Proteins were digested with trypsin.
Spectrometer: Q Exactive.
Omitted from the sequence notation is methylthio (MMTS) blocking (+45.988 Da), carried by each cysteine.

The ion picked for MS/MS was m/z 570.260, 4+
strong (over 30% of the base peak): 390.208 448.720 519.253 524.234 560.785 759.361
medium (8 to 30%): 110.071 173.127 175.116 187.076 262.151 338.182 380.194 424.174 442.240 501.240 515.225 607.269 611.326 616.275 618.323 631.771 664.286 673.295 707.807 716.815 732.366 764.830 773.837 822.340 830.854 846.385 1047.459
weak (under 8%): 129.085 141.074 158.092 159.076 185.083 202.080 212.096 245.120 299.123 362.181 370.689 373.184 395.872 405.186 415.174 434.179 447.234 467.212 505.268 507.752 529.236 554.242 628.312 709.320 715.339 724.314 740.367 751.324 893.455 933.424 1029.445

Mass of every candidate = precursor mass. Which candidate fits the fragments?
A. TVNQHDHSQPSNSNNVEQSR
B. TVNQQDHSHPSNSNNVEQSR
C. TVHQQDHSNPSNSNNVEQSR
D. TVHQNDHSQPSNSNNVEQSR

C, TVHQQDHSNPSNSNNVEQSR. How many b and y ions match? 15 for A, 15 for B, 19 for C and 16 for D.

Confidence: very strong, 99%
Ion assignments: 519.253 y(4); 524.234 b(9)^2+; 390.208 y(3); 110.071 immonium H; 618.323 y(5); 607.269 b(11)-H2O^2+; 173.127 a(2); 673.295 b(12)^2+; 1047.459 b(9); 732.366 y(6); 501.240 y(4)-H2O; 616.275 b(11)^2+; 707.807 b(13)-H2O^2+; 664.286 b(12)-H2O^2+; 515.225 b(9)-H2O^2+; 716.815 b(13)^2+; 175.116 y(1); 338.182 b(3); 830.854 b(15)^2+; 773.837 b(14)^2+; 262.151 y(2); 846.385 b(7); 822.340 b(15)-NH3^2+; 764.830 b(14)-H2O^2+; 554.242 b(15)^3+; 715.339 y(6)-NH3; 1029.445 b(9)-H2O; 245.120 y(2)-NH3; 467.212 b(8)^2+; 933.424 b(8); 373.184 y(3)-NH3; 158.092 y(1)-NH3; 709.320 b(6)